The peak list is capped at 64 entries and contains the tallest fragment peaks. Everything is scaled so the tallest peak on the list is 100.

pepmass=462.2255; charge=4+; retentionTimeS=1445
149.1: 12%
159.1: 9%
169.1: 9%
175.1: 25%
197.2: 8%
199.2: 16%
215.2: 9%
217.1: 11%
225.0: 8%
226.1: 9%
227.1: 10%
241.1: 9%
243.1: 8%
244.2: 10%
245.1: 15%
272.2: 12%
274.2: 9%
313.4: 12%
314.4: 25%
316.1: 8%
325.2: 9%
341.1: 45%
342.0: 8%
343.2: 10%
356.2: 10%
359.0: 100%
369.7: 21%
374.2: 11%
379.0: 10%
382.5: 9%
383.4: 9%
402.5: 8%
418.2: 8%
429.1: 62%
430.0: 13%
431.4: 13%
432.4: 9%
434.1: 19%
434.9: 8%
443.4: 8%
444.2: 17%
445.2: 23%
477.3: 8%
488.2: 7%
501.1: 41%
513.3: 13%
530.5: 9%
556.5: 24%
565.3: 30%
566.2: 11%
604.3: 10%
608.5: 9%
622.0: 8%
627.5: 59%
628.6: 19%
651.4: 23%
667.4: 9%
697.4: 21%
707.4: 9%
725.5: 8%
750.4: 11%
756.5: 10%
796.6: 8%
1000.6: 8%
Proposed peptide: GGSSGEELEDEEPVKKR (confidence 0.99)
Modifications: none
Elemental formula: C75H124N22O32
Precursor error: -1.2 ppm
Bonds covered: 9 of 16
Protein's organism: Mus musculus
Measured neutral mass: 1844.873 Da
Annotation: [(175.1, "y1"), (431.4, "y3"), (530.5, "y4"), (627.5, "y5"), (314.4, "y5 2+"), (756.5, "y6"), (379.0, "y6 2+"), (443.4, "y7 2+"), (1000.6, "y8"), (565.3, "y9 2+"), (622.0, "y10 2+"), (604.3, "b7"), (359.0, "b8 2+"), (501.1, "y8 2+ or y12 3+"), (628.6, "y5 M+1")]

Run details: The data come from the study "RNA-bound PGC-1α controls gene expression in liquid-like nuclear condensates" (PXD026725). Biological source: Mus musculus. The peptides result from digestion with trypsin. MS2 resolution: low (0.5 m/z tolerance).